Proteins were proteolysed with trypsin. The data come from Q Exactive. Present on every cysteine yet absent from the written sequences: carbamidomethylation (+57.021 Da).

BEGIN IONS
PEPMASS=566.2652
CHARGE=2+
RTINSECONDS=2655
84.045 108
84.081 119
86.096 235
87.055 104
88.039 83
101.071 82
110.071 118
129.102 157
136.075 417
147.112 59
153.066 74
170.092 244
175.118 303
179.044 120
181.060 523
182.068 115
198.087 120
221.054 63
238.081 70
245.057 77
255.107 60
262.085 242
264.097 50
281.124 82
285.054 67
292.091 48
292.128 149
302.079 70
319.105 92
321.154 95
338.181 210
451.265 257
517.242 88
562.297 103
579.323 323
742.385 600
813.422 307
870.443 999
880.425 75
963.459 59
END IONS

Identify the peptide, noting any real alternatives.
NM(+15.99)GAYQIYR (0.99)

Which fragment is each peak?
84.045 [imm Q-NH3], 86.096 [imm L/I], 87.055 [a1], 101.071 [imm Q], 136.075 [imm Y], 175.118 [y1], 198.087 [b2-CH4SO], 245.057 [b2-NH3], 255.107 [b3-CH4SO], 262.085 [b2], 292.128 [YQ internal], 302.079 [b3-NH3], 319.105 [b3], 321.154 [y2-NH3], 338.181 [y2], 451.265 [y3], 562.297 [y4-NH3], 579.323 [y4], 742.385 [y5], 813.422 [y6], 870.443 [y7]

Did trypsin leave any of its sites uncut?
No missed sites.